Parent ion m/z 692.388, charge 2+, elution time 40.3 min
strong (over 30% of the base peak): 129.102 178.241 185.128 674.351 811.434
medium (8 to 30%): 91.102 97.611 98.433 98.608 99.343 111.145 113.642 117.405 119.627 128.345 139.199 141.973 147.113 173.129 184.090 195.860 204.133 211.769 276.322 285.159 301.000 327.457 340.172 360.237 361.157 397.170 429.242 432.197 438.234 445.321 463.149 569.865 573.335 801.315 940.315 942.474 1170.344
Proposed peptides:
1. KTVLMPYISFGK [good, 90%]
Modifications: none | Monoisotopic mass: 1382.7632 Da | Explained intensity: 20% | Backbone bonds with an ion: 5 of 11 | Residues the ladder does not order: K1-L4, P6-I8, S9-F10
Labelled peaks:
* 147.113 = y1
* 204.133 = y2
* 438.234 = y4
* 811.434 = y7
* 942.474 = y8
* 129.102 = y1-H2O

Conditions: The specimen is from Prevotella intermedia ATCC 25611 = DSM 20706. The sample: strain: ATCC 25611; medium: brain-heart infusion and tryptic soy broth with hemin, vitamin K and cysteine; time: 24 h growth. Digestion of the proteins employed trypsin. Instrument = Orbitrap Fusion Lumos.